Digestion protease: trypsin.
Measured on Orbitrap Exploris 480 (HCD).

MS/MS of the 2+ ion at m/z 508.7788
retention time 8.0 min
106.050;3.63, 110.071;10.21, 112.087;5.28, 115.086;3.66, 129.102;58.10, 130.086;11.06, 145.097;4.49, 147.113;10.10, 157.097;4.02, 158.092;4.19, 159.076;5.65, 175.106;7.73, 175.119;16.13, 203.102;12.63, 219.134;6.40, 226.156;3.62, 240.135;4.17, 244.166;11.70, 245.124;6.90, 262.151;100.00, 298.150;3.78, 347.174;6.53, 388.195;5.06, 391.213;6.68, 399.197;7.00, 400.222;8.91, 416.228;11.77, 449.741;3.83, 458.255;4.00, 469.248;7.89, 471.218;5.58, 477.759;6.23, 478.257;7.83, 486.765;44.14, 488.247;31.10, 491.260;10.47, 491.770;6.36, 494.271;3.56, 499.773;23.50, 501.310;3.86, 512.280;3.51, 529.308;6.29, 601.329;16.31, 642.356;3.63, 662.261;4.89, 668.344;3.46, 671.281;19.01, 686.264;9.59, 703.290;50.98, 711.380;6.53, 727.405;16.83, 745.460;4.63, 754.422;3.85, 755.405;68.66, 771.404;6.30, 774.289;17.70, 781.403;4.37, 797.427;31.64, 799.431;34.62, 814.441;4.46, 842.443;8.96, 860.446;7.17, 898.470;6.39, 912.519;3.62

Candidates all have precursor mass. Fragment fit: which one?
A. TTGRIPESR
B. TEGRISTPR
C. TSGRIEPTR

A, namely TTGRIPESR. Number of matched b and y ions: 10 for A, 3 for B and 3 for C.

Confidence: 99%
Identified fragments:
* 112.09 = immonium R-NH3
* 158.09 = y1-NH3
* 159.08 = int. TG
* 175.11 = a2
* 175.12 = y1
* 203.10 = b2
* 245.12 = y2-NH3
* 262.15 = y2
* 399.20 = b4-NH3
* 416.23 = b4
* 449.74 = y8-NH3++
* 458.26 = y8++
* 471.22 = y4-NH3
* 488.25 = y4
* 499.77 = prec-H2O++
* 512.28 = b5-NH3
* 529.31 = b5
* 601.33 = y5
* 727.41 = a7
* 755.41 = b7
* 797.43 = y7-NH3
* 814.44 = a8
* 842.44 = b8
* 898.47 = y8-NH3